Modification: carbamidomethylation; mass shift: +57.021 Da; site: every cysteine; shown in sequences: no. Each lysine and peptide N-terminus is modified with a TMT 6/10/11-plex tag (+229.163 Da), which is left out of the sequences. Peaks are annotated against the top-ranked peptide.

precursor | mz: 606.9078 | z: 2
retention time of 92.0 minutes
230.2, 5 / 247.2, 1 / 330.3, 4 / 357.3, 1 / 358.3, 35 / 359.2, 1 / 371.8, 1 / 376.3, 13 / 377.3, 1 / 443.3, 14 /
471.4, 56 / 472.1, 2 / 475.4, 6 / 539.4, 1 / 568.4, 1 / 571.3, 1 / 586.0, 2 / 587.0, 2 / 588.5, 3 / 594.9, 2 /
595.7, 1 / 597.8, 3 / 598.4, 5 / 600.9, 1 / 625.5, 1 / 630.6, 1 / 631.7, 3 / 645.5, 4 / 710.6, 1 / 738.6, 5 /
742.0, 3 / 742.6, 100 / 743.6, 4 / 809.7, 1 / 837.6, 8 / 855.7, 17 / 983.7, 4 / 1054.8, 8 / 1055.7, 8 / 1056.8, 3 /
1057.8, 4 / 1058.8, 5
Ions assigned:
* 330.3 = a1
* 358.3 = b1
* 359.2 = b1 iso1
* 376.3 = y1
* 377.3 = y1 iso1
* 443.3 = a2
* 471.4 = b2
* 475.4 = y2
* 568.4 = b3
* 588.5 = y3
* 625.5 = b4
* 645.5 = y4
* 738.6 = b5
* 742.6 = y5
* 743.6 = y5 iso1
* 837.6 = b6
* 855.7 = y6
Proposed sequence: QIPGLVK
Confidence: confident, 99%
Mods: only the fixed ones
Calculated mass: 1211.8007 Da
Mass error: +0.3 ppm
Cleavages seen: 6 of 6
Protein match: Clustered mitochondria protein homolog (CLUH, O75153)
Residues: 754-760
Measured neutral mass: 1211.801 Da
Termini: one end was not made by the enzyme
Order taken from the database: none

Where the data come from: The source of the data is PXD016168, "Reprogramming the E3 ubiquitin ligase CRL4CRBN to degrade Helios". Source organism: Homo sapiens. The sample: run type: fraction series; strain: Jurkat; material: cells; health: T-cell acute lymphoblastic leukemia cell line; time: 4 hours; tmt channels: vehicle (DMSO) x3, ALV1 1 µM, ALV2 1 µM; fraction: 17. The protease used was trypsin. The spectra come from Orbitrap Fusion Lumos, and fragmentation was by CID. Low-resolution MS/MS; allow 0.5 m/z on fragment masses.